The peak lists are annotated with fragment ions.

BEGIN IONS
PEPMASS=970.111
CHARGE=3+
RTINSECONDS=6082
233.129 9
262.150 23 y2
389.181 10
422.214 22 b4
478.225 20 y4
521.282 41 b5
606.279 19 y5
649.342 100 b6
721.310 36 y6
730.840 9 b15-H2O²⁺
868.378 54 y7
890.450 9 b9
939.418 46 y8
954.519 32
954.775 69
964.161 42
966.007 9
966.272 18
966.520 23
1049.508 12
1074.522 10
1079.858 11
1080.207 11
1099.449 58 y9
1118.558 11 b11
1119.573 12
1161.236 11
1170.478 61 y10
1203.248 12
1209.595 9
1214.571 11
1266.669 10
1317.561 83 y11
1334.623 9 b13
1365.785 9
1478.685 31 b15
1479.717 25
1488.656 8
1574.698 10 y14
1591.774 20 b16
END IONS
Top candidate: (+43.01)-VHAAVQPGSLDSESGIFAC(+57.02)AFDQSESR
Chance of being right: 99%
Modifications: carbamylation on the N-terminus and carbamidomethylation on C19
Chemical formula: C122H186N36O45S
From protein: Pleiotropic regulator 1 (PLRG1, O43660)
Residues: 450-476
Species: Homo sapiens
Precursor neutral mass: 2907.311 Da
Order not shown by the fragments: V1-A4, P7-S9, L10-D11, S12-E13, S14-G15, S24-E25, S26-R27

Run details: Sample source (organism): Homo sapiens. Sample conditions: strain: U2OS; extract: His10-SUMO-2 conjugate purification (denaturing). Protease for the digest: trypsin. Precursors were fragmented using HCD.